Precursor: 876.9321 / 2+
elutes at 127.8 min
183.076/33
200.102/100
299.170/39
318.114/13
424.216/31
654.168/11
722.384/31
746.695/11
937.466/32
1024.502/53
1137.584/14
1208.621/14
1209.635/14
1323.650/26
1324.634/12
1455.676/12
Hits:
- AQVMDALSSQANIGGYK [confident, 99%]
Modifications: none
Formula: C74H121N21O26S
Ions assigned:
- b2-NH3, 183.076
- b2, 200.102
- b3, 299.170
- y4, 424.216
- y7, 722.384
- y9, 937.466
- y10, 1024.502
- y11, 1137.584
- y12, 1208.621
- y12+i, 1209.635
- y13, 1323.650

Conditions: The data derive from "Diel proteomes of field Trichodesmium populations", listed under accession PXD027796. Digested with trypsin. Run on Q Exactive HF.